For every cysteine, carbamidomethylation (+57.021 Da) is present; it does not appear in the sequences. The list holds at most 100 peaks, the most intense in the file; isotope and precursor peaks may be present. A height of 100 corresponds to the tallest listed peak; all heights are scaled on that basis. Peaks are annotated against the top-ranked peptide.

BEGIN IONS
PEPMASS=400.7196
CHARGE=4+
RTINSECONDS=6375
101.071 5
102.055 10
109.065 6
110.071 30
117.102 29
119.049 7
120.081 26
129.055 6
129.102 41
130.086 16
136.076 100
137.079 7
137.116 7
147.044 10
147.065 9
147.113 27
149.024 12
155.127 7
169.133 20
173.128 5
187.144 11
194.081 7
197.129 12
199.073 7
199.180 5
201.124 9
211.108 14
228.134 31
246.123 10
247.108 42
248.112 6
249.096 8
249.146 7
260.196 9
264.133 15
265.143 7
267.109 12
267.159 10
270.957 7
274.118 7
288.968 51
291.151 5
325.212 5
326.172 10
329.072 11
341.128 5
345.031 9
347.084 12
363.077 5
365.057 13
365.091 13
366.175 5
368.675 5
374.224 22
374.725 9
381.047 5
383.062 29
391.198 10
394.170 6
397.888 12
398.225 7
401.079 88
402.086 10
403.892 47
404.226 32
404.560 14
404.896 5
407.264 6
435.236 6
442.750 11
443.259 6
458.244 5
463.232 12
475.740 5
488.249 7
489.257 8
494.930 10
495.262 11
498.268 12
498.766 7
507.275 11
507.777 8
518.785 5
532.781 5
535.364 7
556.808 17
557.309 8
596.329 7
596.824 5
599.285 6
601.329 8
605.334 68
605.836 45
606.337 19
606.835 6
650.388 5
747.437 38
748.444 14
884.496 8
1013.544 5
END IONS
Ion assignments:
147.11 y1
260.20 y2
407.26 y3
535.36 y4
650.39 y5
747.44 y6
374.22 y6++
884.50 y7
442.75 y7++
1013.54 y8
507.28 y8++
556.81 y9++
605.33 y10++
403.89 y10+++
458.24 y11+++
228.13 b2
391.20 b3
488.25 b4
475.74 b8++
129.10 y1-H2O
130.09 y1-NH3
498.27 y8-H2O++
596.33 y10-H2O++
211.11 b2-NH3
169.13 internal PV-CO
197.13 internal PV
249.10 internal EH-H2O
267.11 internal EH
326.17 internal PVE
366.18 internal VEH
463.23 internal PVEH
101.07 Q immonium
102.06 E immonium
110.07 H immonium
120.08 F immonium
136.08 Y immonium
137.08 Y immonium M+1
374.73 y6++ M+1
404.23 y10+++ M+1
404.56 y10+++ M+2
404.90 y10+++ M+3
498.77 y8-H2O++ M+1
507.78 y8++ M+1
557.31 y9++ M+1
605.84 y10++ M+1
606.34 y10++ M+2
606.84 y10++ M+3
748.44 y6 M+1
Possible peptides:
- VQYPVEHPDKFLK: very high, 99%
Molecular formula: C76H114N18O20; Mass error: +2.3 ppm; Protein's organism: Homo sapiens; Neutral mass: 1598.849 Da; Residues the ladder does not order: V1-Q2

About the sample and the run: Source species: Homo sapiens. Conditions of this sample: material: breast tumour tissue (FFPE) spiked with super-SILAC mix. The method of fragmentation was HCD.